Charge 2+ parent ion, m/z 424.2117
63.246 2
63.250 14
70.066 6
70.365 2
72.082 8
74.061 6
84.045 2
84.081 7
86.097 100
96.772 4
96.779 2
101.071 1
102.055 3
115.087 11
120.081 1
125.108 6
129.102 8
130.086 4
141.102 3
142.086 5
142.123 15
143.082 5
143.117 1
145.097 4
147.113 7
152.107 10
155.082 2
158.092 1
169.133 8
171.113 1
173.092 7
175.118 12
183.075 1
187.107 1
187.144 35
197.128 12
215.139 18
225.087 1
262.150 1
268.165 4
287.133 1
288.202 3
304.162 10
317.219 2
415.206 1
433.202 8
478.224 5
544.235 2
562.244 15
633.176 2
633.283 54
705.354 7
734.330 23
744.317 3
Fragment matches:
ion	m/z
imm T	74.061
imm E-H2O	84.045
imm L/I	86.097
imm E	102.055
int(TA-CO)	145.097
int(TA-H2O)	155.082
y1-NH3	158.092
int(TA)	173.092
y1	175.118
a2	187.144
b2-H2O	197.128
b2	215.139
b3-H2O	268.165
y2-NH3	287.133
y2	304.162
y3	433.202
y4-H2O	544.235
y4	562.244
y5	633.283
y6	734.330
Proposed peptides:
1) LTAEEER: 99%
Share of listed intensity explained: 67%; Cleavages seen: 6 of 6; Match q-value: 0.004; Observed mass: 846.409 Da

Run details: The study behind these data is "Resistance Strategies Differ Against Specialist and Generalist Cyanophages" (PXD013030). Recorded for this sample: organism: Synechococcus; treatment: cyanophage infection. The peptides result from digestion with trypsin. Mass spectrometer: Q Exactive. Fragmentation method: HCD.